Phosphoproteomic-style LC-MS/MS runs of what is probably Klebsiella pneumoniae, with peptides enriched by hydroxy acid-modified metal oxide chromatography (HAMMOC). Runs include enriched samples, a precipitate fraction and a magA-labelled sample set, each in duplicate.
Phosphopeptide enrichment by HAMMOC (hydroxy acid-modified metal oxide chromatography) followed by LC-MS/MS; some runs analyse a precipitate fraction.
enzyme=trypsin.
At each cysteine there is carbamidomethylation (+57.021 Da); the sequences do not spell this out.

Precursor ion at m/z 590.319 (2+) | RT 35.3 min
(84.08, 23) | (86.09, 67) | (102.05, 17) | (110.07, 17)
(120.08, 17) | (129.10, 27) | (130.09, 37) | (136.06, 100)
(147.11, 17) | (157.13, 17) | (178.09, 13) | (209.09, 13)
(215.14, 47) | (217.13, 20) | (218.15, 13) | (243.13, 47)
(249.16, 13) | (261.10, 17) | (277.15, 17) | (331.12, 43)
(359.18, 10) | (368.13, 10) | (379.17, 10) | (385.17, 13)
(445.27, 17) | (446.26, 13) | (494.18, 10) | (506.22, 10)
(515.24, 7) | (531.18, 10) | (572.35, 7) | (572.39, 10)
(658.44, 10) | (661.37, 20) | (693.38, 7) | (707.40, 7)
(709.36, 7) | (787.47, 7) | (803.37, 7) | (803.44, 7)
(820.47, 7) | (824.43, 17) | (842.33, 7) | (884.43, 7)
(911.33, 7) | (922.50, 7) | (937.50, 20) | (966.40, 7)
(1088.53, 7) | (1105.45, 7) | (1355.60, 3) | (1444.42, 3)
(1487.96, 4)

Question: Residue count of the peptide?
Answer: Its length is 10 residues.

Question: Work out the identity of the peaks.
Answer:
immonium K-NH3	84.08
immonium L/I	86.09
y1-H2O	129.10
y1-NH3	130.09
y1	147.11
a2	215.14
y2	218.15
b2	243.13
int. SQD	331.12
y4	446.26
int. YSQD	494.18
y6	661.37
y7	824.43
y8	937.50

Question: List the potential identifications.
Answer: IEIYSQDLAK (very strong)

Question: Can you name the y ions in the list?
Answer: y1, y2, y4, y6, y7 and y8.